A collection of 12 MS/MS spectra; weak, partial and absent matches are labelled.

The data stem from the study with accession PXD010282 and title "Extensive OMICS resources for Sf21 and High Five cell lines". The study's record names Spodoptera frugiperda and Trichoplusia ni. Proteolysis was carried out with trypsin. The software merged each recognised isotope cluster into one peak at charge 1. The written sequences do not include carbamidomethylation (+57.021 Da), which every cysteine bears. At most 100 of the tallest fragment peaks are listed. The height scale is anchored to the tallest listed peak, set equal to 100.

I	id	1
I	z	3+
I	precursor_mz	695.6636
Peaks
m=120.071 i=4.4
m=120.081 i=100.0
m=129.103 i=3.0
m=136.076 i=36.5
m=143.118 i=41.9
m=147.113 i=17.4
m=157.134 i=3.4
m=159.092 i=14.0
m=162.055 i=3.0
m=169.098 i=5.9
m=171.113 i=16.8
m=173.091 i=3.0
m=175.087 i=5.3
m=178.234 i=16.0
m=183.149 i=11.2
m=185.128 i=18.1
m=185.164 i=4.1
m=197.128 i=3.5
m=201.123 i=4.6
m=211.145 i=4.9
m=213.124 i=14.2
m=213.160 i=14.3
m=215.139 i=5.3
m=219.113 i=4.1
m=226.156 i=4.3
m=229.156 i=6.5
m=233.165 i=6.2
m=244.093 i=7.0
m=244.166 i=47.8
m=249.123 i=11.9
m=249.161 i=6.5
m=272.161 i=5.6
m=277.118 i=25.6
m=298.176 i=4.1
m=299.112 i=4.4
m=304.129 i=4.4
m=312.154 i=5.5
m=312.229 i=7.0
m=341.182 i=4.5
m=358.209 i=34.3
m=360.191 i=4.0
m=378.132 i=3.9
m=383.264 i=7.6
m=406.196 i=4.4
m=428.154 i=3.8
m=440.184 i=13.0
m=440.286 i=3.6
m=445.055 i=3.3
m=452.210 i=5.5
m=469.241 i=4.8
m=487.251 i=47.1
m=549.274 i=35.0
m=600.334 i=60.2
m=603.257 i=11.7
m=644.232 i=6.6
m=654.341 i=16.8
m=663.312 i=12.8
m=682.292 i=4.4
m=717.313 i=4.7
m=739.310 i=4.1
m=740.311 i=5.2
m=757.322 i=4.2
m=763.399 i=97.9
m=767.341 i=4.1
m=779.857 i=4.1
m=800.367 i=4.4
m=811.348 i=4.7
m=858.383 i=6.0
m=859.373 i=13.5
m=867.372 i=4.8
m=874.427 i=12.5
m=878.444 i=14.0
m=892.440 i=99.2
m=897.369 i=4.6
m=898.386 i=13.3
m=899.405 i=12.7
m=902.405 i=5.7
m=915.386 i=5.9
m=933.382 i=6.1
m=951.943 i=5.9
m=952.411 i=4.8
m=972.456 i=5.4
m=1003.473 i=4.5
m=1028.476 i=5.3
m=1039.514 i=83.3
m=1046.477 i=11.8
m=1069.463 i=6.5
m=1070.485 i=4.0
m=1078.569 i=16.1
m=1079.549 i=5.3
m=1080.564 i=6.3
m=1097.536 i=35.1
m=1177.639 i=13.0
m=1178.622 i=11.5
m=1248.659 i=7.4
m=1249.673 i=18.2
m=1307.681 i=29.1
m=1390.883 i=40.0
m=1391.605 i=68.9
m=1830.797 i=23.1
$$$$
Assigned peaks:
147.113	y1
244.166	y2
358.209	y3
487.251	y4
600.334	y5
763.399	y6
892.440	y7
1039.514	y8
171.113	b2
272.161	b3
717.313	b6
1046.477	b9
129.103	y1-H2O
226.156	y2-H2O
341.182	y3-NH3
469.241	y4-H2O
874.427	y7-H2O
915.386	b8-H2O
1028.476	b9-H2O
143.118	a2
197.128	IT-H2O internal
215.139	IT internal
244.093	NE internal
249.123	FE-CO internal
277.118	FE internal
304.129	TW(ox) internal
406.196	EYL internal
440.184	FEY internal
120.081	imm. F
136.076	imm. Y
159.092	imm. W
Match: GITW(ox)NEDTLFEYLENPK, probability 0.70

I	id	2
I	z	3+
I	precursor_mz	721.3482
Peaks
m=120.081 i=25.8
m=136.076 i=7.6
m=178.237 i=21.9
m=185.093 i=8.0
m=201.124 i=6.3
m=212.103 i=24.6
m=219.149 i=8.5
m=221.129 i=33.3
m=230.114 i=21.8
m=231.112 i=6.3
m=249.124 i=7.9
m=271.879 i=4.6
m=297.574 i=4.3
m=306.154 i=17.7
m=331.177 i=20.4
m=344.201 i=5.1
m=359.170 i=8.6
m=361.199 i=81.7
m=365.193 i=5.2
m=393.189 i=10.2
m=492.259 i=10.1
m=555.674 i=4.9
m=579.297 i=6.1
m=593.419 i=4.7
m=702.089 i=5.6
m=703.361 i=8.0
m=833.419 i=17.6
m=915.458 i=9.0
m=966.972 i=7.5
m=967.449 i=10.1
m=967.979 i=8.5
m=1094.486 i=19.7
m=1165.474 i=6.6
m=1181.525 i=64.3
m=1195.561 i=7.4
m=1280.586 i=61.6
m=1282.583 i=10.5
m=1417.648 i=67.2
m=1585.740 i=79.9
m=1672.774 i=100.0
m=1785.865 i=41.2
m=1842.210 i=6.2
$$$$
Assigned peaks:
361.199	y2
703.361	y5
1094.486	y8
1181.525	y9
1280.586	y10
1417.648	y11
1585.740	y13
1672.774	y14
1785.865	y15
966.972	y16 2+
230.114	b3
212.103	b3-H2O
359.170	b4-H2O
185.093	SP internal
201.124	LS internal
221.129	TF-CO internal
231.112	TF-H2O internal
249.124	TF internal
306.154	PAH internal
393.189	SPAH internal
492.259	PAHVS internal
120.081	imm. F
136.076	imm. Y
Match: GATFLSPAHVSYP(ox)DQVDWR, probability 0.70

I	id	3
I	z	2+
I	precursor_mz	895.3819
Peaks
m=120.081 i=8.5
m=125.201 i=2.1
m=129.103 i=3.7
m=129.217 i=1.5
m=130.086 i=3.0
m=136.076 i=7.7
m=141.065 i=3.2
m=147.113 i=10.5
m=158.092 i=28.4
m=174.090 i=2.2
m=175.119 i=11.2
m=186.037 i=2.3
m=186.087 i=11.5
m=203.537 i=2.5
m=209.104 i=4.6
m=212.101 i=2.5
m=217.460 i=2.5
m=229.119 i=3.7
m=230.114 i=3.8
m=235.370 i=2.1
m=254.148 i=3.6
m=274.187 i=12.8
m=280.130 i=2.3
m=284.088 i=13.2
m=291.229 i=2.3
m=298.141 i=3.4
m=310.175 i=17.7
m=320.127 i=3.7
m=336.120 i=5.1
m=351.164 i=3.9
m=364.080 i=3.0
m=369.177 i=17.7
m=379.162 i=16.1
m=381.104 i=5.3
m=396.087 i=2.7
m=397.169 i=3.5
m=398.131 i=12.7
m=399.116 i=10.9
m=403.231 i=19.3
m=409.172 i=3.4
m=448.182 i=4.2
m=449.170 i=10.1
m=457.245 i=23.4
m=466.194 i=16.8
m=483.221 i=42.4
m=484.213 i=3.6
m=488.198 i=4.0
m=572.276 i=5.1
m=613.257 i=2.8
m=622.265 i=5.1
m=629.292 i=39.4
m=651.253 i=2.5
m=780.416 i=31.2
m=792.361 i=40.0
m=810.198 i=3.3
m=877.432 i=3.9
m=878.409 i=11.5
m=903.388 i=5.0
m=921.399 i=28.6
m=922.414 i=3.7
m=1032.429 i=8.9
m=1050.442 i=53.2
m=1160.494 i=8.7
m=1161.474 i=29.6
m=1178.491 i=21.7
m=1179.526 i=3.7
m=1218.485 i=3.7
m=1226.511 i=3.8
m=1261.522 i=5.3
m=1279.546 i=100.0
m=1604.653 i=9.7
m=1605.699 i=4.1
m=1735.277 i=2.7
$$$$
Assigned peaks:
147.113	y1
310.175	y2
457.245	y3
572.276	y4
629.292	y5
792.361	y6
921.399	y7
1050.442	y8
1178.491	y9
1279.546	y10
186.087	b2
398.131	b4
1161.474	b10
1218.485	b11
129.103	y1-H2O
130.086	y1-NH3
903.388	y7-H2O
1032.429	y8-H2O
1160.494	y9-H2O
284.088	b3-NH3
381.104	b4-NH3
158.092	a2
212.101	TQ-H2O internal
230.114	TQ internal
336.120	YGD internal
397.169	ADD(-h2o)I internal
488.198	TQEE internal
120.081	imm. F
136.076	imm. Y
Match: NADD(-h2o)ITQEEYGDFYK, probability 0.80; NAD(-h2o)DITQEEYGDFYK, probability 0.10
Positional isomers that this scan does not fully resolve.

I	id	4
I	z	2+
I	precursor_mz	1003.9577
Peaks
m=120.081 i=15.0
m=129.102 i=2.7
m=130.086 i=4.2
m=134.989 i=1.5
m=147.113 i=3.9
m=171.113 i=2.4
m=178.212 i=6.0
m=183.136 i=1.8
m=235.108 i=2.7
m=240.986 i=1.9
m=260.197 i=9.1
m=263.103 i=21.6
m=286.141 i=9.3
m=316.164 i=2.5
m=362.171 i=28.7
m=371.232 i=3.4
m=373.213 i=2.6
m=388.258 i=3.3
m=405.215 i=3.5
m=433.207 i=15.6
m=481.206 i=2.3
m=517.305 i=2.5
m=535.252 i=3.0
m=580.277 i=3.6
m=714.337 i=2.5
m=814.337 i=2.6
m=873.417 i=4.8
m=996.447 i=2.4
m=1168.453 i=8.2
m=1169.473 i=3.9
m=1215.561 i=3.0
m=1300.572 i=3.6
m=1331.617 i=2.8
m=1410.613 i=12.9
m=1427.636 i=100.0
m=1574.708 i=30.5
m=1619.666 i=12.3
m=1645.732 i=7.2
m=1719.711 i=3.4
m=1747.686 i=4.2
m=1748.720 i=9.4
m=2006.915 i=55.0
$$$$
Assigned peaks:
147.113	y1
260.197	y2
388.258	y3
517.305	y4
1215.561	y10
1427.636	y12
1574.708	y13
1645.732	y14
263.103	b2
362.171	b3
433.207	b4
580.277	b5
1619.666	b14
129.102	y1-H2O
130.086	y1-NH3
371.232	y3-NH3
1410.613	y12-NH3
235.108	a2
405.215	a4
2006.915	prec
171.113	VA internal
286.141	DVA internal
316.164	AFP internal
120.081	imm. F
Match: FDVAFPDNNFATEEQLK with a sodium ion in place of a proton (+21.982 Da) (unlocalised), probability 0.90
Protein's organism: Trichoplusia ni

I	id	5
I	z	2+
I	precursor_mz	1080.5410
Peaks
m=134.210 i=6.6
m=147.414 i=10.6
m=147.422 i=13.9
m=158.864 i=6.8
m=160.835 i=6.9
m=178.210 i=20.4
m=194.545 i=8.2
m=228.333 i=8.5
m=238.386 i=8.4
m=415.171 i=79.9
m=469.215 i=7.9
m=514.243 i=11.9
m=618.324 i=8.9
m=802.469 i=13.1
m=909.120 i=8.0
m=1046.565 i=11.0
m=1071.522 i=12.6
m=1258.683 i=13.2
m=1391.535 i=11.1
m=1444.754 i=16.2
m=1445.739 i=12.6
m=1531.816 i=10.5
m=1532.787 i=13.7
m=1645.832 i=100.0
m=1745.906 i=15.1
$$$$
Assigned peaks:
802.469	y8
1046.565	y10
1258.683	y12
1444.754	y14
1531.816	y15
1645.832	y16
415.171	b3
514.243	b4
1071.522	prec-NH3 2+
Match: YNHVNSGEVLEDVTLSVAGR with an M+1 precursor, probability 0.90
Calculated mass: 2158.0655 Da; Bond coverage: 7 of 19; Protein's organism: Trichoplusia ni

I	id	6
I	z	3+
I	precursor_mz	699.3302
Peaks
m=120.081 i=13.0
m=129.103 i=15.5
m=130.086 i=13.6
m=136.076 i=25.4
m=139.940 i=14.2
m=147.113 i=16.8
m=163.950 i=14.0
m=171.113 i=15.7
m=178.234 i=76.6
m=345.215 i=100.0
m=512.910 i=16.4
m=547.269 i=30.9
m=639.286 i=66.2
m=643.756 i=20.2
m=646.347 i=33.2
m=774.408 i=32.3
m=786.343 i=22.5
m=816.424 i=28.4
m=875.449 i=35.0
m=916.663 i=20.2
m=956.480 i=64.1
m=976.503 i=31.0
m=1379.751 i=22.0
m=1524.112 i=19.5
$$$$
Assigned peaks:
147.113	y1
345.215	y3
547.269	y5
646.347	y6
774.408	y7
875.449	y8
976.503	y9
639.286	b5
786.343	b6
129.103	y1-H2O
130.086	y1-NH3
120.081	imm. F
136.076	imm. Y
Match: KEM(ox)AYFTTMTTQVSDPTK with an M+1 precursor, probability 0.99
Calculated mass: 2093.9649 Da; Bond coverage: 9 of 17; Protein's organism: Trichoplusia ni

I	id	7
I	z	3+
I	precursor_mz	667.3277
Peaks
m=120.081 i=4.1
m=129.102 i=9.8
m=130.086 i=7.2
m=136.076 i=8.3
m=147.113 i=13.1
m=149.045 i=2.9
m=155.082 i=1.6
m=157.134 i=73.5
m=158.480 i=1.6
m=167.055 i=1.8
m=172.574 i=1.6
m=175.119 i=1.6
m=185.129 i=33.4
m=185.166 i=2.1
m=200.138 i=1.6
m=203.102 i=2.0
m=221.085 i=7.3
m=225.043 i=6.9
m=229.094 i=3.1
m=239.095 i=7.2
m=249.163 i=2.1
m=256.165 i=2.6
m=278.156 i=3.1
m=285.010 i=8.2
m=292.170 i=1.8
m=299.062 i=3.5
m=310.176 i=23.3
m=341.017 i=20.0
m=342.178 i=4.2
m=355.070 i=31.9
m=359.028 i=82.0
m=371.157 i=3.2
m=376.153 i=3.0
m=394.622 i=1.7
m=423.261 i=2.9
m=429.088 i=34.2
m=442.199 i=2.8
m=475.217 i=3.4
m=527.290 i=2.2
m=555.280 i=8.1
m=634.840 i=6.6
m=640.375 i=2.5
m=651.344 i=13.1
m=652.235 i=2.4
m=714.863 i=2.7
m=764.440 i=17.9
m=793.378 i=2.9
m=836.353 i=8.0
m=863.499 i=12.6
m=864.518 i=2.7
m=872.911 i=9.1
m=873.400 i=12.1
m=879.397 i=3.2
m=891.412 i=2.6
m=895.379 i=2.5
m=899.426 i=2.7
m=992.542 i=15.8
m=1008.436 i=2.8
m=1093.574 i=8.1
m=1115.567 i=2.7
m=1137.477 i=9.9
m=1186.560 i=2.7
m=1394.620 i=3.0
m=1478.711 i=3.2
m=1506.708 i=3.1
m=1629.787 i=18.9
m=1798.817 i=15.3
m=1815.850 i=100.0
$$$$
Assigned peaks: none made
Match: not identified

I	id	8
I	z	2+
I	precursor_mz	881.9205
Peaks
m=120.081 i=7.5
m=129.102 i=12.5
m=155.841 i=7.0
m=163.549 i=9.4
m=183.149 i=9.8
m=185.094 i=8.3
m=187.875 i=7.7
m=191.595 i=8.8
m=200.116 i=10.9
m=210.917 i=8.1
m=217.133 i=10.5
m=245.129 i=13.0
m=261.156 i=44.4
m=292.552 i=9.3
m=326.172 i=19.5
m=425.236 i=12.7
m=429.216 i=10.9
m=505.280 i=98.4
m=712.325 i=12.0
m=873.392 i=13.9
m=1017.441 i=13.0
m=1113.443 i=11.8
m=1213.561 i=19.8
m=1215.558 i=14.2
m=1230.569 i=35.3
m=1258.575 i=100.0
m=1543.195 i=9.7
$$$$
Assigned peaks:
261.156	y2
505.280	y4
200.116	b1
712.325	b5
1017.441	b8
1258.575	b10
129.102	y1-H2O
217.133	PF-CO internal
245.129	PF internal
120.081	imm. F
Match: (carb)-RPNWDSMSLQPFNK, probability 0.35

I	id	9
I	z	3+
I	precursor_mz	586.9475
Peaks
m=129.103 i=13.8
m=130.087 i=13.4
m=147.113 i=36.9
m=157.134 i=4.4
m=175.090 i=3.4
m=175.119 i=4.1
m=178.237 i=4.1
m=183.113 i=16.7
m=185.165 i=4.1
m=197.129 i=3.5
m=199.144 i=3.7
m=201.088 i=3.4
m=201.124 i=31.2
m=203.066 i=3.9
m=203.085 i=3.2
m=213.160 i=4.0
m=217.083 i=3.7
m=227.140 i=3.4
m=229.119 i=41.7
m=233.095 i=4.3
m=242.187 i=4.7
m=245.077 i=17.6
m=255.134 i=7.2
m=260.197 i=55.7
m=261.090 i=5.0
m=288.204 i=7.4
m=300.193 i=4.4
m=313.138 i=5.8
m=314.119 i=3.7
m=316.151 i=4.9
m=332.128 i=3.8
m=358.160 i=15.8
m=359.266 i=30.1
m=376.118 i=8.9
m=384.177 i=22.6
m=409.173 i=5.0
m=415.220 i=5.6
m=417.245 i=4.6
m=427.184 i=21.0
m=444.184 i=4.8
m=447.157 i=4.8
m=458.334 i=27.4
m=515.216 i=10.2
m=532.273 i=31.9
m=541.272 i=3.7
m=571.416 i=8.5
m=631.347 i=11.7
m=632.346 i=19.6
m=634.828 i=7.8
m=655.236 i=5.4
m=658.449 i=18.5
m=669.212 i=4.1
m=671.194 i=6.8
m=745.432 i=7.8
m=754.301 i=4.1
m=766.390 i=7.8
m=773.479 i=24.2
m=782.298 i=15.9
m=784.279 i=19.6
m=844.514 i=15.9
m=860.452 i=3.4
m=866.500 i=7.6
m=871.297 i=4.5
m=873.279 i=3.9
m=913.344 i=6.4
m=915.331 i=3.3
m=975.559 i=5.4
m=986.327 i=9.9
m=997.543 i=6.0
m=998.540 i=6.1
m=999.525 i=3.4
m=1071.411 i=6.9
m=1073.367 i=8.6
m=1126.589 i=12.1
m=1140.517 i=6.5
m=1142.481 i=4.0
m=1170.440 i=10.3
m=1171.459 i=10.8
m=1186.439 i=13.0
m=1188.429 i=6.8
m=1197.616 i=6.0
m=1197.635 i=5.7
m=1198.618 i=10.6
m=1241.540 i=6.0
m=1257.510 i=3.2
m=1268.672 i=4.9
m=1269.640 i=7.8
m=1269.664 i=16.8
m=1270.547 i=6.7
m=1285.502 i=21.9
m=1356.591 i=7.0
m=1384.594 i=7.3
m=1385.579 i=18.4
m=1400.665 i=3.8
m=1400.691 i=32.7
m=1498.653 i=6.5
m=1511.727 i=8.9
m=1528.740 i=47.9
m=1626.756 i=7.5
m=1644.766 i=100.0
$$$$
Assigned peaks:
147.113	y1
260.197	y2
359.266	y3
458.334	y4
571.416	y5
658.449	y6
773.479	y7
844.514	y8
975.559	y9
229.119	b2
358.160	b3
784.279	b7
915.331	b8
1188.429	b11
129.103	y1-H2O
130.087	y1-NH3
242.187	y2-H2O
201.124	a2
300.193	SIV internal
314.119	EMA-H2O internal
316.151	DSI internal
332.128	EMA internal
376.118	DEM internal
415.220	DSIV internal
447.157	DEMA internal
Match: LDEMAAEMADSIVVLK + an aluminium ion in place of three protons (+23.958 Da) (site open), probability 0.90

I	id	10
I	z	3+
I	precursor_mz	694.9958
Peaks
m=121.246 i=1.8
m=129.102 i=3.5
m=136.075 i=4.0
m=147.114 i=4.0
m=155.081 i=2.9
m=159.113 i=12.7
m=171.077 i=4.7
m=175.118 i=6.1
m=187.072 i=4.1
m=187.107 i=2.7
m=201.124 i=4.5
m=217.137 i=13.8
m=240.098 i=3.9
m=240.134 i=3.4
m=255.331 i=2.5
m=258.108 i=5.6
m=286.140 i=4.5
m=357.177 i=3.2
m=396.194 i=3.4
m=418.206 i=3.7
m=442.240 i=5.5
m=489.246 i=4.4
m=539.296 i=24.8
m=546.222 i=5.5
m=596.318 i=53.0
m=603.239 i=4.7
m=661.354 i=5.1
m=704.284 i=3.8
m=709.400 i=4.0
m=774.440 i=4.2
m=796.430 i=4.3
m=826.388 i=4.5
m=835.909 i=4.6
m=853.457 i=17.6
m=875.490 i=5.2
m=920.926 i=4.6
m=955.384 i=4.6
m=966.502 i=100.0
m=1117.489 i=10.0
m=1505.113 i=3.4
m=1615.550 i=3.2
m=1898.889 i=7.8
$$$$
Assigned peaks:
175.118	y1
442.240	y4
539.296	y5
596.318	y6
709.400	y7
796.430	y8
853.457	y9
966.502	y10
187.072	b2
286.140	b3
357.177	b4
1117.489	b12
396.194	b5-H2O
155.081	GP internal
171.077	P(ox)G internal
201.124	SL internal
240.098	P(ox)GS-H2O internal
258.108	P(ox)GS internal
546.222	PP(ox)GYD internal
603.239	PP(ox)GYDG internal
136.075	imm. Y
Match: EGVAGPP(ox)GYDGTP(ox)GSLGPP(ox)GPR, probability 0.65

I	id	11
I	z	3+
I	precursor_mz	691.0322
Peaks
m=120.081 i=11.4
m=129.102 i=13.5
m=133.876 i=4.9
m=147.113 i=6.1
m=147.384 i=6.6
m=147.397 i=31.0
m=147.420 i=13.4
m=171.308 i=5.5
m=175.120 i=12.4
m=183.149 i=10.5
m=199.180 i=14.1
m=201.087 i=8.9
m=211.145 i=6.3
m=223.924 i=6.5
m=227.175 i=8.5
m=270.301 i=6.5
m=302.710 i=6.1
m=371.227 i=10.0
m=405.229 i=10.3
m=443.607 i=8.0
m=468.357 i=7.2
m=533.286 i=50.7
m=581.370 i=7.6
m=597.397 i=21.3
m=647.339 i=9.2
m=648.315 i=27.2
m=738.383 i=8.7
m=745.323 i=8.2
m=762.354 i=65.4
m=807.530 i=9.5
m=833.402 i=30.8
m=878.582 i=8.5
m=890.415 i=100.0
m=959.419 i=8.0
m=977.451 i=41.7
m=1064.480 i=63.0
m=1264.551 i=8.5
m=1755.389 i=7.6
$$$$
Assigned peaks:
175.120	y1
405.229	y3
533.286	y5
648.315	y6
762.354	y7
833.402	y8
890.415	y9
977.451	y10
1064.480	y11
1264.551	y13
227.175	b2
468.357	b4
597.397	b5
807.530	b7
878.582	b8
745.323	y7-NH3
959.419	y10-H2O
199.180	a2
183.149	PI-CO internal
201.087	AE internal
211.145	PI internal
371.227	KLE internal
Match: IIKLEPIAESSGANN(deam)GAMVR, probability 0.99
Calculated mass: 2070.0779 Da; Bond coverage: 14 of 19; Protein's organism: Trichoplusia ni

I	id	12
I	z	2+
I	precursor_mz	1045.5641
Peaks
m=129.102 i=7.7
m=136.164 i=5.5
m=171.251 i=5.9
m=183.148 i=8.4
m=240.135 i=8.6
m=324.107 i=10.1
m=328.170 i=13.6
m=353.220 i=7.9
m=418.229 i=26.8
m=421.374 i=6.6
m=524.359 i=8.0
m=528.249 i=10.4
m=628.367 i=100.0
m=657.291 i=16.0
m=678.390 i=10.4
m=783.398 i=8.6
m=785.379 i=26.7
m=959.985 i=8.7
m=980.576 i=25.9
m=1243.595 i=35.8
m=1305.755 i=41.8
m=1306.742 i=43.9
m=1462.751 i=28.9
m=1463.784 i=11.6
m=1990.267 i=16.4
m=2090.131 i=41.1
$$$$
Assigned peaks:
418.229	y4
628.367	y6
980.576	y10
1305.755	y13
328.170	b3
528.249	b5
657.291	b6
785.379	b7
1462.751	b14
129.102	y1-H2O
2090.131	prec
240.135	PAA internal
353.220	PAAI internal
Match: MPVAEEKPEVPAAIPIAAEK, probability 0.90
Calculated mass: 2089.1129 Da; Bond coverage: 7 of 19; Protein's organism: Trichoplusia ni; Specificity: one end was not made by the enzyme